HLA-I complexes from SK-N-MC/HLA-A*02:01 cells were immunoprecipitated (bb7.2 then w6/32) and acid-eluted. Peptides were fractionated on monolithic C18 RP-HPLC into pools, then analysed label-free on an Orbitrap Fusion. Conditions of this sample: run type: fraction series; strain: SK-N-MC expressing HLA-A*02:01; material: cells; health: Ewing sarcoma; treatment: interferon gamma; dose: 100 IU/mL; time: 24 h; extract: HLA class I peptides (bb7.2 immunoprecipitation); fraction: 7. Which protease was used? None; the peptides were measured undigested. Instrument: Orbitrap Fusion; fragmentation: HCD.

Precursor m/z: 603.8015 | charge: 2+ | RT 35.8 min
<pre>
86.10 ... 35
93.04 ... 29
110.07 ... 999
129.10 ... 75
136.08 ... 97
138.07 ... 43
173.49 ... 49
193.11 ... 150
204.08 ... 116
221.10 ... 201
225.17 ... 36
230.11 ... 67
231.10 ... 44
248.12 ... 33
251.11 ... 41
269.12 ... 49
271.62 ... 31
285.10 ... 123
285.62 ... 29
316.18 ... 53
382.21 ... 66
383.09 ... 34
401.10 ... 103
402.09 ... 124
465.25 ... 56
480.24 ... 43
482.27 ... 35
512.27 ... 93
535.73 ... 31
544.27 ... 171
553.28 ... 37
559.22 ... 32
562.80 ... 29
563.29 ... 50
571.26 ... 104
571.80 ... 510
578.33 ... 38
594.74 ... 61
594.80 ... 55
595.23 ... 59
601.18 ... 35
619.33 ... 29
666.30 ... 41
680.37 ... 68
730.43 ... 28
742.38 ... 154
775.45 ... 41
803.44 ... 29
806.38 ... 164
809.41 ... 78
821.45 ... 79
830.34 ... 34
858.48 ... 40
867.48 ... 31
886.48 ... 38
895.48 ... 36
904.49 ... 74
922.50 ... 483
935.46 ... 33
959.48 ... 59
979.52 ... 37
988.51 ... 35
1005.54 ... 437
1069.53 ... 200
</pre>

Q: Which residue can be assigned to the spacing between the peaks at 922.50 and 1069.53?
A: They sit 147.03 apart, and that matches methionine (M) with oxidation (residue mass 147.04).

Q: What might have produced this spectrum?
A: HM[+15.9949]LERLYQT
Posterior probability: 0.99

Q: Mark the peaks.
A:
Imm-H: 110.07
precursor-CH4SO(2+): 571.80
y7: 922.50
y8-CH4SO: 1005.54
b2-CH4SO: 221.10
y8: 1069.53
b8(2+): 544.27
b2: 285.10
Imm-Y: 136.08
y6: 809.41
y7-H2O: 904.49
y5: 680.37
y2-H2O: 230.11
b7: 959.48
precursor-H2O(2+): 594.80
y2-NH3: 231.10
b7(2+): 480.24
b5-NH3: 666.30
b7-CH4SO: 895.48
Imm-L/I: 86.10
y2: 248.12
b5-CH4SO: 619.33